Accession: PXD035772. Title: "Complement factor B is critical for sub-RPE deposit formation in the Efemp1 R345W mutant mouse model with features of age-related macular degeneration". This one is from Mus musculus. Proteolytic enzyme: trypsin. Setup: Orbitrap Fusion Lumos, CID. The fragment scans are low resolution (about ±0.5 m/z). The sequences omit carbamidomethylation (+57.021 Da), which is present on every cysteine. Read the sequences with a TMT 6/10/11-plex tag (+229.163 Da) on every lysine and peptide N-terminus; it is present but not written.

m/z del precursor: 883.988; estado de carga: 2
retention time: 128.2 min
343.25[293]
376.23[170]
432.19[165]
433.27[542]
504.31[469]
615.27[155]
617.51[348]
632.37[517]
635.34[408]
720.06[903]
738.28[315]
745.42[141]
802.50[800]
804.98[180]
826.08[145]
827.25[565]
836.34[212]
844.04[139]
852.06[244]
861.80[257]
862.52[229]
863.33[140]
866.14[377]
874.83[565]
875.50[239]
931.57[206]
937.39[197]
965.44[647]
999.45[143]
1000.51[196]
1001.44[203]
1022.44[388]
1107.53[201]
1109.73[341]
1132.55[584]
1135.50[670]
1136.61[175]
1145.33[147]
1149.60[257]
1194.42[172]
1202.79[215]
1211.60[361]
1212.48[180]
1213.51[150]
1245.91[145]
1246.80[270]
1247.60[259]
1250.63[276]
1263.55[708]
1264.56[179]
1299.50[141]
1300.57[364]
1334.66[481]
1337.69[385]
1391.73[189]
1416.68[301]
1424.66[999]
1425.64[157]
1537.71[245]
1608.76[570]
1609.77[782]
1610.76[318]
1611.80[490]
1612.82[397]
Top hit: LSSTW[Dioxidation]EGIQAGK
ID confidence: probable, 90%
Modifications: dioxidation on W5
Formula: C72[13C]8H129N17[15N]2O25
Explained intensity: 45%
Precursor neutral mass: 1765.961 Da
Ions assigned: y1 376.23 | y2 433.27 | y3 504.31 | y4 632.37 | y5 745.42 | y6 802.50 | y7 931.57 | y8 1149.60 | y9 1250.63 | y10 1337.69 | y11 1424.66 | b1 343.25 | b5 836.34 | b6 965.44 | b7 1022.44 | b8 1135.50 | b9 1263.55 | b10 1334.66 | b11 1391.73 | y4-NH3 615.27 | a8 1107.53 | prec-H2O++ 874.83 | b8 13C 1136.61 | b9 13C 1264.56 | y11 13C 1425.64